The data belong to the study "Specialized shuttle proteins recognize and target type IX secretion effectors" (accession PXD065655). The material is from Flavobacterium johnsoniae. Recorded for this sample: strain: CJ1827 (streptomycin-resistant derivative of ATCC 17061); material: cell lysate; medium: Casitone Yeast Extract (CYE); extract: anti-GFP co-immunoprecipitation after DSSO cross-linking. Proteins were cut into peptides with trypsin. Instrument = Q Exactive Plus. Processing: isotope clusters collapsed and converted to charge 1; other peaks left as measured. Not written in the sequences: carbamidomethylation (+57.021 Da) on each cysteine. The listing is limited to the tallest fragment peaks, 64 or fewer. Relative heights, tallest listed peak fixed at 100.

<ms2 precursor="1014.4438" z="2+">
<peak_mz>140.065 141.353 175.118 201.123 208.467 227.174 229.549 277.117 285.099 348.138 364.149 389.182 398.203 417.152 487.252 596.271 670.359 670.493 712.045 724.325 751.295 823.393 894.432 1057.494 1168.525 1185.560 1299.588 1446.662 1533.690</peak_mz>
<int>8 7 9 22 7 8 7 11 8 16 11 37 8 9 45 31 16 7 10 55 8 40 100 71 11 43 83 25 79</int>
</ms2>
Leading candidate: MSFESFNQYAVQEYER
Probability: 0.99
Next best: -
Monoisotopic mass: 2026.8731 Da; Share of listed intensity explained: 74%; Bonds covered: 10 of 15; From protein: Thiol-disulfide isomerase or thioredoxin (SAMN05444388_101701, A0A1M5H5D7); Protein positions: 167-182; Measured neutral mass: 2026.873 Da; Order taken from the database: M1-E4, E13-E15
Fragment ions:
175.118  y1 +R
596.271  y4 +EYE
724.325  y5 +Q
823.393  y6 +V
894.432  y7 +A
1057.494  y8 +Y
1185.560  y9 +Q
1299.588  y10 +N
1446.662  y11 +F
1533.690  y12 +S
1168.525  y9-NH3
348.138  b3-H2O
277.117  internal FE
364.149  internal SFE